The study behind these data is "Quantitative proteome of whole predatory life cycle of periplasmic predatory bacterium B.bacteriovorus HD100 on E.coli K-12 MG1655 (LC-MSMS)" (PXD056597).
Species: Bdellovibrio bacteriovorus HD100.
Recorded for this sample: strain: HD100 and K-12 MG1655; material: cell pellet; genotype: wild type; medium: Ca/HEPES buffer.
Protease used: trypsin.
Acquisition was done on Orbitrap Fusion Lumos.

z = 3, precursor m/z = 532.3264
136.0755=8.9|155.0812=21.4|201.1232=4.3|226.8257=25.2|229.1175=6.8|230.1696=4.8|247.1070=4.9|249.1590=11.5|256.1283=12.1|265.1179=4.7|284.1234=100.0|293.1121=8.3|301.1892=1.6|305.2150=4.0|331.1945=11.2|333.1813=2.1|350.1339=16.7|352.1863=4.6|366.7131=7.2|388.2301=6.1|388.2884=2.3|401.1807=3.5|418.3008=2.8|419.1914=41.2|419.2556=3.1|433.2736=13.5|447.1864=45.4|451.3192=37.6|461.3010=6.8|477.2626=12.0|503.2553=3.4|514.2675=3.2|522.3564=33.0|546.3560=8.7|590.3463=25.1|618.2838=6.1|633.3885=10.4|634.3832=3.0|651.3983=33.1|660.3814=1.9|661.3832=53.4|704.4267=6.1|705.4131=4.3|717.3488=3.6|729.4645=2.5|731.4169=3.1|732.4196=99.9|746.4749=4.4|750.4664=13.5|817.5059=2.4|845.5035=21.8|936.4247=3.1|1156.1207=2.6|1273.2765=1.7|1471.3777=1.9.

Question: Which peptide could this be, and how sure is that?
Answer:
1. [TMTpro]-GDLAAIVEAK[TMTpro]	high

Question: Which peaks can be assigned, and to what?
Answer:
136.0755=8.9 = ?|155.0812=21.4 = ?|201.1232=4.3 = DL-28 internal|226.8257=25.2 = ?|229.1175=6.8 = DL internal|230.1696=4.8 = ?|247.1070=4.9 = ?|249.1590=11.5 = ?|256.1283=12.1 = ?|265.1179=4.7 = ?|284.1234=100.0 = ?|293.1121=8.3 = ?|301.1892=1.6 = ?|305.2150=4.0 = tag ion|331.1945=11.2 = ?|333.1813=2.1 = ?|350.1339=16.7 = ?|352.1863=4.6 = ?|366.7131=7.2 = ?|388.2301=6.1 = ?|388.2884=2.3 = ?|401.1807=3.5 = ?|418.3008=2.8 = ?|419.1914=41.2 = ?|419.2556=3.1 = ?|433.2736=13.5 = ?|447.1864=45.4 = ?|451.3192=37.6 = y1|461.3010=6.8 = ?|477.2626=12.0 = b2|503.2553=3.4 = ?|514.2675=3.2 = ?|522.3564=33.0 = y2|546.3560=8.7 = ?|590.3463=25.1 = b3|618.2838=6.1 = ?|633.3885=10.4 = y3-18|634.3832=3.0 = ?|651.3983=33.1 = y3|660.3814=1.9 = ?|661.3832=53.4 = b4|704.4267=6.1 = a5|705.4131=4.3 = ?|717.3488=3.6 = ?|729.4645=2.5 = ?|731.4169=3.1 = ?|732.4196=99.9 = b5|746.4749=4.4 = ?|750.4664=13.5 = y4|817.5059=2.4 = a6|845.5035=21.8 = b6|936.4247=3.1 = ?|1156.1207=2.6 = ?|1273.2765=1.7 = ?|1471.3777=1.9 = ?.

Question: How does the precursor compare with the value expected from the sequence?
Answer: Calculated m/z 532.3268 implies an error of -0.8 ppm.

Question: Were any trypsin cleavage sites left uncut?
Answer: Missed cleavages: none.